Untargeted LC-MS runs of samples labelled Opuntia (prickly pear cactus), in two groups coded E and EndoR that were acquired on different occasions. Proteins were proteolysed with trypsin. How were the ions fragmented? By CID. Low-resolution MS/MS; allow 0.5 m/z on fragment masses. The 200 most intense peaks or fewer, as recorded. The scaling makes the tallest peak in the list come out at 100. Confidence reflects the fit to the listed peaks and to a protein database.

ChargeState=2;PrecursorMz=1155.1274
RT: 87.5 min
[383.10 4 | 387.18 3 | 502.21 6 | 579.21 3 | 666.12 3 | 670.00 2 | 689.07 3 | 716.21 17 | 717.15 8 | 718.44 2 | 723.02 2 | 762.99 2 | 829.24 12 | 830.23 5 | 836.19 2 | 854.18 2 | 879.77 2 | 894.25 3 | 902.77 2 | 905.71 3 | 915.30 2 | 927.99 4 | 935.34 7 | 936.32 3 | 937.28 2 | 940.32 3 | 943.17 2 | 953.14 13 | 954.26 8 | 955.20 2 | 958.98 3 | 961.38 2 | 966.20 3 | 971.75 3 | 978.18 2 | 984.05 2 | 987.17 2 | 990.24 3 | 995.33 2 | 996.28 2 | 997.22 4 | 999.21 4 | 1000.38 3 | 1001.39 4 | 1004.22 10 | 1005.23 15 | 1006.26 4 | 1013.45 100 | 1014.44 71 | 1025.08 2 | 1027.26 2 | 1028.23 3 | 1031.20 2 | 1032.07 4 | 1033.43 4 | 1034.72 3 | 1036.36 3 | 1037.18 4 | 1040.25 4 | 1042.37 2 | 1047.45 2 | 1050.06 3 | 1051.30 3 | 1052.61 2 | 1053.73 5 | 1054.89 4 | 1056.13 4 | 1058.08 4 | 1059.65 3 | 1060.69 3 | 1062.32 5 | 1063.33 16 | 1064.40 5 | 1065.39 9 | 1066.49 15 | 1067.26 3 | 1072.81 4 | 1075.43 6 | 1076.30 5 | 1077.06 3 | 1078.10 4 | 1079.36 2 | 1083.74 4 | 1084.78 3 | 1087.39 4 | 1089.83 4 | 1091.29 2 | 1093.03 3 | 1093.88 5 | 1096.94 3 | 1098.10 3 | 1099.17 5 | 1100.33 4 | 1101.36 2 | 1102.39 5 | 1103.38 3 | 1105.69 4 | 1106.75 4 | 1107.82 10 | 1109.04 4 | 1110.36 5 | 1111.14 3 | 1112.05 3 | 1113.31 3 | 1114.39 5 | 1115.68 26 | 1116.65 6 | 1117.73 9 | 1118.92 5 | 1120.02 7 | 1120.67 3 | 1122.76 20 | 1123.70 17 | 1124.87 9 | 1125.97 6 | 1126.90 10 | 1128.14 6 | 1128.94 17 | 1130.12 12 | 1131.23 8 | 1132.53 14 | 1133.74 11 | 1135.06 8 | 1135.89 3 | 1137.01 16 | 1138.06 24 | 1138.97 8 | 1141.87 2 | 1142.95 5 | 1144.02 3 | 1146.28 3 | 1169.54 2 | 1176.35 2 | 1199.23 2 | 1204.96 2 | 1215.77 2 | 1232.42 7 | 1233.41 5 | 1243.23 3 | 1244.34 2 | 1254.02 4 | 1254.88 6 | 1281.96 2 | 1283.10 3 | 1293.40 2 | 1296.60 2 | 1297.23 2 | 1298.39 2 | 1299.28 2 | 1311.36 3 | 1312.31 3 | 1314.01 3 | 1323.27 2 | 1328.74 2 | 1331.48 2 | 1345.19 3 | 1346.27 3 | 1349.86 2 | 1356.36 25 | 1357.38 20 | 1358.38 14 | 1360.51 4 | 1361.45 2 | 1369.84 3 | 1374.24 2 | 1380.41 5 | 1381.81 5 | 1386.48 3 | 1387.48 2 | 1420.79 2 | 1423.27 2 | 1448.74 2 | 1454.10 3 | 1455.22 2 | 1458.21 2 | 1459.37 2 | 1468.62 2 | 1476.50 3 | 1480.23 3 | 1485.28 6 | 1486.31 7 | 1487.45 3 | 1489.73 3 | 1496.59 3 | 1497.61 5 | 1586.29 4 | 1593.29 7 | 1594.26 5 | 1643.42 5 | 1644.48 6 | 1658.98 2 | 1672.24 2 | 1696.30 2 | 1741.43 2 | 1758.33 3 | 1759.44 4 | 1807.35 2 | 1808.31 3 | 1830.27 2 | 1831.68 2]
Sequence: ALVPVAN[+0.9840]GTEPMEAVITIDVLR [strong, 90%]
Precursor mass error: +2.3 ppm
Explained intensity: 22%
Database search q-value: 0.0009
Observed mass: 2308.240 Da
Order not fixed by the main ion series: A1-L2, P4-N7, T9-E10, P11-V15, T17-I18, V20-R22
Fragment matches: 387.18 y3, 502.21 y4, 666.12 b7, 716.21 y6, 717.15 y6 iso1, 723.02 b8, 829.24 y7, 830.23 y7 iso1, 935.34 b10-H2O, 953.14 b10, 954.26 b10 iso1, 1013.45 y19²⁺, 1063.33 y20²⁺, 1293.40 b13-NH3, 1356.36 y12, 1357.38 y12 iso1